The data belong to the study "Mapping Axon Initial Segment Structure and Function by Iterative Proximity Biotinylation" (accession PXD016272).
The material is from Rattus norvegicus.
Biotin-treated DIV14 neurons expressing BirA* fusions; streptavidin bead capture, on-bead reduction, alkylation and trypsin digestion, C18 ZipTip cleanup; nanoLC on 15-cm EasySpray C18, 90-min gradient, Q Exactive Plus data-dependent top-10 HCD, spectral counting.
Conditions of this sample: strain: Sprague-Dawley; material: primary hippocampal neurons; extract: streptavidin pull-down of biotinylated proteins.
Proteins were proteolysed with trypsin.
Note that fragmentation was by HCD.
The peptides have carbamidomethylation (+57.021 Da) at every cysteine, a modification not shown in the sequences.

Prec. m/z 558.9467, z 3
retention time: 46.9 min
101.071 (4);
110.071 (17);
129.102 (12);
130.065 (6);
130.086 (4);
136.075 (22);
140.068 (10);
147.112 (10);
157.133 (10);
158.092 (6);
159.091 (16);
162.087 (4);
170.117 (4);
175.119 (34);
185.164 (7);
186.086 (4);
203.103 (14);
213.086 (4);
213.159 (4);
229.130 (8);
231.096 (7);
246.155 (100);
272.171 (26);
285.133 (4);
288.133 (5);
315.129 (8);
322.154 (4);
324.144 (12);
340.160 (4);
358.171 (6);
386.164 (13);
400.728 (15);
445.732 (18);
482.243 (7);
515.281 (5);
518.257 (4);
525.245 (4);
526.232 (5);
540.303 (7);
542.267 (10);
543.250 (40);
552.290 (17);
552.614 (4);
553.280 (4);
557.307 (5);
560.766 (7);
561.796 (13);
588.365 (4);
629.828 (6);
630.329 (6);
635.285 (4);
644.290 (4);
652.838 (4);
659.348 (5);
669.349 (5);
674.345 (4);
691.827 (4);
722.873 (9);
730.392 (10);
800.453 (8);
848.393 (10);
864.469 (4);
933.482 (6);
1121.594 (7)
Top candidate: TEWHPSHPDISLQK
Confidence: near certain
Other possibilities: none in contention
Modifications: none
Calculated monoisotopic mass: 1673.8162 Da
Error: +1.3 ppm
Explained intensity: 26%
Backbone bonds with an ion: 7 of 13
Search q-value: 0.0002
Neutral mass: 1673.818 Da
Residues whose order the peaks leave open: T1-E2, P5-H7, P8-D9, I10-S11, L12-Q13
Annotated peaks: 147.112 y1, 588.365 y5, 800.453 y7, 400.728 y7 2+, 1121.594 y10, 629.828 y11 2+, 722.873 y12 2+, 231.096 b2, 644.290 b11 2+, 129.102 y1-H2O, 130.086 y1-NH3, 552.290 y10-H2O 2+, 213.086 b2-H2O, 635.285 b11-H2O 2+, 691.827 b12-H2O 2+, 203.103 a2, 101.071 imm(Q), 110.071 imm(H), 159.091 imm(W), 630.329 y11 2+ isotope